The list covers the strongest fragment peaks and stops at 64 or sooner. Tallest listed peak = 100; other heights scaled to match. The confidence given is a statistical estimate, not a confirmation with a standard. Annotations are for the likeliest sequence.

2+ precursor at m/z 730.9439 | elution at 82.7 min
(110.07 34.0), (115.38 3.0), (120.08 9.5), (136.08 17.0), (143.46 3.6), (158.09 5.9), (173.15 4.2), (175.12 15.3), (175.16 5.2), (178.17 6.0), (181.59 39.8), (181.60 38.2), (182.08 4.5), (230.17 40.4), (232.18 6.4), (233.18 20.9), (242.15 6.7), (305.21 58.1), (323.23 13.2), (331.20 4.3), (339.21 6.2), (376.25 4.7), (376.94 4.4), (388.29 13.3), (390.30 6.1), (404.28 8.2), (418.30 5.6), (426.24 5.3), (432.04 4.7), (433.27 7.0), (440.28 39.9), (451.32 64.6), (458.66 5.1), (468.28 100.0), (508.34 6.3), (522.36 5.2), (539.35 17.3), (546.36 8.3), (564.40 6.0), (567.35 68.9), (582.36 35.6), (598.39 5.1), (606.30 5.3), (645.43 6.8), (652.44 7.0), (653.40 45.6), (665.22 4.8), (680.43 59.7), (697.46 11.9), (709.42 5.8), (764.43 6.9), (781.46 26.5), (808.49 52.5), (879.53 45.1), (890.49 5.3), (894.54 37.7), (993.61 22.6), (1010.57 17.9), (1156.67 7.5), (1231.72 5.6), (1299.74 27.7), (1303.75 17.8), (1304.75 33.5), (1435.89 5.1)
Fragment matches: y1 = 451.32, y2 = 582.36, y3 = 653.40, y4 = 781.46, y5 = 894.54, y6 = 993.61, b1 = 468.28, b2 = 567.35, b3 = 680.43, b4 = 808.49, b5 = 879.53, b6 = 1010.57, y4-NH3 = 764.43, a1 = 440.28, a2 = 539.35, a3 = 652.44, int. LQ = 242.15, Imm-Y = 136.08, tag ion = 305.21
Possible sequences:
#1 [TMTpro]-YVLQAMK[TMTpro]: 99%
Mods: a TMTpro tag on the N-terminus and a TMTpro tag on K7 | Theoretical neutral mass: 1459.8718 Da | Error: +1.0 ppm | Share of listed intensity explained: 60% | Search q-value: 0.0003 | Protein's organism: Mus musculus | Neutral mass: 1459.873 Da

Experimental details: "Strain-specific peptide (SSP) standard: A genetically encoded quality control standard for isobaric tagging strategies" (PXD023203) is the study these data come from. Source species: Mus musculus. Conditions of this sample: material: liver; mixed channels: liver from 8 mouse strains (129S1/SvImJ, A/J, C57BL/6J, CAST/EiJ, NOD/ShiLtJ, NZO/HlLtJ, PWK/PhJ, WSB/EiJ). Protein cleavage by trypsin. Acquisition: HCD on Orbitrap Eclipse.